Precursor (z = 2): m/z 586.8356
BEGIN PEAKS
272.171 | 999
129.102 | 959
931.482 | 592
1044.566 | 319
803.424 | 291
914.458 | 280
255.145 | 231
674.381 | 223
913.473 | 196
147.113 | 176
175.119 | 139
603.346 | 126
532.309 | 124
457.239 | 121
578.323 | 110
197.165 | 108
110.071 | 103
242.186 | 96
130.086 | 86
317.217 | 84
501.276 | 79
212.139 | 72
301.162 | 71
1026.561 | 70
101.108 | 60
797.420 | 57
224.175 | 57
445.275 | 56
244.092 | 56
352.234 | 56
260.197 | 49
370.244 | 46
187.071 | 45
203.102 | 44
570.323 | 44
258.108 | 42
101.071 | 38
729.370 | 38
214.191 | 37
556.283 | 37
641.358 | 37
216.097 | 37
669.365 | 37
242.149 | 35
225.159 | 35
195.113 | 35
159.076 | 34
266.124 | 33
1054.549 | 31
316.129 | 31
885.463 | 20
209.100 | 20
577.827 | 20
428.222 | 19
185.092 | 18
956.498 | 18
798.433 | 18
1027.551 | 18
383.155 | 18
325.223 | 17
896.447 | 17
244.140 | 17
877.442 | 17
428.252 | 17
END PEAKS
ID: KIQEAASQGLK (0.99)
Modifications: none
Molecular formula: C50H89N15O17
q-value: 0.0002
Source protein: Raftlin (RFTN1, Q14699)
Location: 147-157
Observed mass: 1171.657 Da
Fragment ions:
imm. Q: 101.071
a(1): 101.108
y(1)-H2O: 129.102
y(1)-NH3: 130.086
y(1): 147.113
internal AS: 159.076
a(2): 214.191
internal SQ: 216.097
b(2)-H2O: 224.175
b(2)-NH3: 225.159
internal IQ: 242.149
b(2): 242.186
internal QE: 258.108
y(2): 260.197
y(3): 317.217
b(3)-H2O: 352.234
b(3): 370.244
y(4)-NH3: 428.252
y(4): 445.275
b(9)++: 457.239
y(5): 532.309
b(5): 570.323
precursor-H2O++: 577.827
precursor-NH3++: 578.323
y(6): 603.346
b(6): 641.358
y(7): 674.381
y(8): 803.424
b(9)-NH3: 896.447
b(9): 913.473
y(9)-NH3: 914.458
y(9): 931.482
b(10): 1026.561
y(10): 1044.566

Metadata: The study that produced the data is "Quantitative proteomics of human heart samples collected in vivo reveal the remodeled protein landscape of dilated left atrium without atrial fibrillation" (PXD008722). Biological source: Homo sapiens. Experimental condition: material: right atrium biopsy; clinical group: mitral valve regurgitation; fraction: 1. The proteins were cleaved with trypsin. Note that the data were acquired on Q Exactive with HCD fragmentation.